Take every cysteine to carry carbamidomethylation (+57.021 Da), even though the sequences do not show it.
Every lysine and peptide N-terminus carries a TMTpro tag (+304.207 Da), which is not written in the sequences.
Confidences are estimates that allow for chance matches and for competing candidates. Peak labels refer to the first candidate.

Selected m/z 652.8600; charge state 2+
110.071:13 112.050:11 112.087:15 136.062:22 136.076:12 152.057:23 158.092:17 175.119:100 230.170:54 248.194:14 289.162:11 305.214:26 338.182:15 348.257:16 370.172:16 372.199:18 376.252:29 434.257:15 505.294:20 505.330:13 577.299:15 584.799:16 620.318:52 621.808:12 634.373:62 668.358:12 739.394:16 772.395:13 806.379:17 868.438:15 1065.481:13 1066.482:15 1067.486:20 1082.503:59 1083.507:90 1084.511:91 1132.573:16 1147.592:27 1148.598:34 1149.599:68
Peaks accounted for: y1 175.119, b3 634.373, intact tag 305.214, y1-NH3 158.092, y3-NH3 370.172, imm R-NH3 112.087, y7 772.395, a2 505.330
Peptide matches:
#1 VETVGQPDR (90%)
Modified residues: only the fixed ones
Calculated mass: 1303.7057 Da
Mass error: -0.2 ppm
Matched intensity: 23%
Bonds covered: 3 of 8
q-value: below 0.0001
From protein: Cytokine receptor-like factor 3 (CRLF3, Q8IUI8)
Species: Homo sapiens
Neutral mass: 1303.705 Da
Order not fixed by the main ion series: V1-E2, V4-D8

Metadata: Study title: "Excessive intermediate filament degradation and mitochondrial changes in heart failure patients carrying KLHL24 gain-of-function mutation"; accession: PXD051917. The biological material was derived from Homo sapiens. Enzyme: trypsin. The measurements used Orbitrap Exploris 480 as the mass spectrometer and HCD for fragmentation.